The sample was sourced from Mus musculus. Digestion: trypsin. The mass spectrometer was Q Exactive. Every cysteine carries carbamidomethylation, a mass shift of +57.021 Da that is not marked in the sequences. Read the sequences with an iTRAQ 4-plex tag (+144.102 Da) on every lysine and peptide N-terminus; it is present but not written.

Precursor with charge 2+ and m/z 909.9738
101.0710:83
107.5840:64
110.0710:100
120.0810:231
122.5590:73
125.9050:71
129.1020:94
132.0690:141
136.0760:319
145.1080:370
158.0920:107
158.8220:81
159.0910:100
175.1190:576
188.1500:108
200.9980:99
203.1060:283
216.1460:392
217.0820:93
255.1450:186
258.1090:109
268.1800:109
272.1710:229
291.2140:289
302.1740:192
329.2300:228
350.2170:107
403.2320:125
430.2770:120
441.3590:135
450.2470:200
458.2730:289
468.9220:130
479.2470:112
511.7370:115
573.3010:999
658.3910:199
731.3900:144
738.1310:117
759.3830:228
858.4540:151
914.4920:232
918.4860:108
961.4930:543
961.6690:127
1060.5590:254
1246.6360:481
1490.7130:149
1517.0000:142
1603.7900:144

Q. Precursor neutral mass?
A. Computed: 1817.933 Da. Method: (m/z − 1.00728) × 2.

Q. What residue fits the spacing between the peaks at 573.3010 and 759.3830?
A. The spacing comes out at 186.0820. That corresponds to tryptophan (W), residue mass 186.0793.

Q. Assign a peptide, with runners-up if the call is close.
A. ALEDWVSSETTALPR
Probability correct: 99%

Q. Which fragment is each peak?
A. y1 = 175.12, y2 = 272.17, y6 = 658.39, y9 = 961.49, y10 = 1060.56, y11 = 1246.64, y13 = 1490.71, y14 = 1603.79, b1 = 216.15, b2 = 329.23, b3 = 458.27, b4 = 573.30, b5 = 759.38, b6 = 858.45, y1-NH3 = 158.09, y2-NH3 = 255.15, a1 = 188.15, a3 = 430.28, int. SE = 217.08, imm(W) = 159.09, intact tag = 145.11

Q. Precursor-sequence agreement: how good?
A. A theoretical m/z of 909.9713 puts the error at +2.7 ppm.

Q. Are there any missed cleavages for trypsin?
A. None present.

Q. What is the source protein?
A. DDB1- and CUL4-associated factor 8 (Dcaf8, Q8N7N5), residues 129 to 143.